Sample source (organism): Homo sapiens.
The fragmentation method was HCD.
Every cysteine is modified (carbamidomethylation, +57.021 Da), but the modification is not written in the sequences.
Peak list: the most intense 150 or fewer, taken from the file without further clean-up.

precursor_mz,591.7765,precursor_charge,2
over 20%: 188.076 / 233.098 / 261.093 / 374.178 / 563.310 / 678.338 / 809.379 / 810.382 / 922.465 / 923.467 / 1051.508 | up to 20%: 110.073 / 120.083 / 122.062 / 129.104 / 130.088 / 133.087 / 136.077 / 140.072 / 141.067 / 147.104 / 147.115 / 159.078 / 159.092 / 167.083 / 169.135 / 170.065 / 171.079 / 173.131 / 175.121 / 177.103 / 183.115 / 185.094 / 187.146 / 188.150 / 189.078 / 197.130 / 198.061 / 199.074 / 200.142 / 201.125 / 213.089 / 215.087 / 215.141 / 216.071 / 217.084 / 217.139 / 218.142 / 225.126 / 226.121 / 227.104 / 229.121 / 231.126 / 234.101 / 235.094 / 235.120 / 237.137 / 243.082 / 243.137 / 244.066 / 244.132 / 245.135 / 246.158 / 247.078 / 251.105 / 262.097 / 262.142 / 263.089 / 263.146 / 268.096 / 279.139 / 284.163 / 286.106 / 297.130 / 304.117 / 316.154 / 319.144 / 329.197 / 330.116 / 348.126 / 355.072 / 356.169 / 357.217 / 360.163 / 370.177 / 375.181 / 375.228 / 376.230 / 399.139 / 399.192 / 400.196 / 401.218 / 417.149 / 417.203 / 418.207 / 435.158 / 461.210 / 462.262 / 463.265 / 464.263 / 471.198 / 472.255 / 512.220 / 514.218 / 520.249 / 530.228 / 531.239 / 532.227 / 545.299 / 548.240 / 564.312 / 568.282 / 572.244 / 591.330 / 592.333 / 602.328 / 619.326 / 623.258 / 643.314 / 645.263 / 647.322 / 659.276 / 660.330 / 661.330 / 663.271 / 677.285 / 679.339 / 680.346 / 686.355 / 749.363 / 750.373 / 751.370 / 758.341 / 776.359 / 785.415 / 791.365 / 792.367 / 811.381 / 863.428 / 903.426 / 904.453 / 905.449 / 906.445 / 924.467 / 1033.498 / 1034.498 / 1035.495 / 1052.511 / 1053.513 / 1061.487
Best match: MELMDTSLDK
ID confidence: firm
Competing matches: n/a
Mods: none; Theoretical neutral mass: 1181.5308 Da; Precursor mass error: +6.5 ppm; Matched intensity: 80%; Backbone bonds with an ion: 9 of 9
Peak labels:
129.104	y1-H2O
130.088	y1-NH3
147.115	y1
173.131	internal SL-CO
183.115	internal SL-H2O
199.074	internal DT-H2O
201.125	internal SL
215.141	internal EL-CO
217.084	internal DT
217.139	internal LM-CO
218.142	internal LM-CO iso1
225.126	internal EL-H2O
229.121	internal LD
233.098	a2
234.101	a2 iso1
243.082	b2-H2O
243.137	internal EL
244.132	y2-H2O
245.135	internal LM
247.078	internal MD
261.093	b2
262.097	b2 iso1
262.142	y2
263.146	y2 iso1
286.106	internal DTS-H2O
304.117	internal DTS
316.154	internal SLD
330.116	internal MDT-H2O
348.126	internal MDT
356.169	b3-H2O
357.217	y3-H2O
360.163	internal LMD
374.178	b3
375.181	b3 iso1
375.228	y3
376.230	y3 iso1
417.203	internal DTSL
418.207	internal DTSL iso1
435.158	internal MDTS
461.210	internal LMDT
462.262	y4
463.265	y4 iso1
545.299	y5-H2O
563.310	y5
564.312	y5 iso1
660.330	y6-H2O
661.330	y6-H2O iso1
678.338	y6
679.339	y6 iso1
680.346	y6 iso2
791.365	y7-H2O
792.367	y7-H2O iso1
809.379	y7
810.382	y7 iso1
811.381	y7 iso2
904.453	y8-H2O
905.449	y8-H2O iso1
906.445	y8-H2O iso2
922.465	y8
923.467	y8 iso1
924.467	y8 iso2
1033.498	y9-H2O
1034.498	y9-H2O iso1
1035.495	y9-H2O iso2
1051.508	y9
1052.511	y9 iso1
1053.513	y9 iso2